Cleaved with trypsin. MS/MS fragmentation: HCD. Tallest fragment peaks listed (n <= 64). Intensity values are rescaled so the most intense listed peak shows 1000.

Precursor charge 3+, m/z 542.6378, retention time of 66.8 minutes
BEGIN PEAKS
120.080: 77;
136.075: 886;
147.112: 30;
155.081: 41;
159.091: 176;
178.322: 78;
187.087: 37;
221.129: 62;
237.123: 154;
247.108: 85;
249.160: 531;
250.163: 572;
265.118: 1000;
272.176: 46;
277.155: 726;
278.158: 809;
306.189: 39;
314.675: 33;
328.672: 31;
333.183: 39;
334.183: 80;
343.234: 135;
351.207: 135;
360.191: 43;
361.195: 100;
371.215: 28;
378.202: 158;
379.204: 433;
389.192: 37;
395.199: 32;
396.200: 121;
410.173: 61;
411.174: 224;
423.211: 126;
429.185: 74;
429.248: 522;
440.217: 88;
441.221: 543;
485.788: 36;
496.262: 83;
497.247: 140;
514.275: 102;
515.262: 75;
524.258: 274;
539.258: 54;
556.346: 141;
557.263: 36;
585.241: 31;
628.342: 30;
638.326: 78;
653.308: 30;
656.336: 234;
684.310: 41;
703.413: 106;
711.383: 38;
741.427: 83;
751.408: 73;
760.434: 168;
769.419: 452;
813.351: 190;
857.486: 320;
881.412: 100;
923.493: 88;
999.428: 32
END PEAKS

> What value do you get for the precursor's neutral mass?
Multiplying (m/z − 1.00728) by 3 gives a neutral mass of 1624.892 Da.

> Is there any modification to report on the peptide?
No, there is none to report.

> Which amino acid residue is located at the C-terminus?
It is lysine (K).

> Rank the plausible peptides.
EGDRVVLPGFGGVPVK (99%)

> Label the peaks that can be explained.
y5²⁺ 250.163, y9²⁺ 429.248, b7 769.419, y9 857.486, b6 656.336, y8 760.434, y6 556.346, y3 343.234, y7 703.413, b9 923.493, a7 741.427, b6-H2O 638.326, immonium F 120.080, internal-PGFGGV 515.262, b7-H2O 751.408, b5-H2O 539.258, y10²⁺ 485.788, b5 557.263, b6²⁺ 328.672, y1 147.112, a6 628.342